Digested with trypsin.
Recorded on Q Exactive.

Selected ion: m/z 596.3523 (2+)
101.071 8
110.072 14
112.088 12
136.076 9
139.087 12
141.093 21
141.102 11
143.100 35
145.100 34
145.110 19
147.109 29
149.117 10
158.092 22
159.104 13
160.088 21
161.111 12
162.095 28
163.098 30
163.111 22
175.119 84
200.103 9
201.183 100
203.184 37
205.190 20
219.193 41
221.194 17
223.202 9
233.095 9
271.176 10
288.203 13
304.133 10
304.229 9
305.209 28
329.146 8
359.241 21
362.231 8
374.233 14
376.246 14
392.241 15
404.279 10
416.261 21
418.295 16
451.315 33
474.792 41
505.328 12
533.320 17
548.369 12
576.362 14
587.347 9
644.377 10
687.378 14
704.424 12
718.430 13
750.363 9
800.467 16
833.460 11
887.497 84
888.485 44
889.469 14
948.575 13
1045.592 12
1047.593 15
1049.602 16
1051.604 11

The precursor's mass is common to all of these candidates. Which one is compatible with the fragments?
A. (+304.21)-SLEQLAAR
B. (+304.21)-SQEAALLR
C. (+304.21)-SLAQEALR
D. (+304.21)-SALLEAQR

Answer: C
Compare the matched b and y ions: 5 for A, 4 for B, 10 for C and 4 for D.

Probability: 0.99
What each peak is:
y1: 175.12
y2: 288.20
y3: 359.24
y6: 687.38
y7: 800.47
b1: 392.24
b2: 505.33
b3: 576.36
b4: 704.42
b5: 833.46
y1-NH3: 158.09
y2-NH3: 271.18
a3: 548.37
precursor-H2O^2: 587.35
internal-AQE: 329.15
Imm-Q: 101.07
Imm-R-NH3: 112.09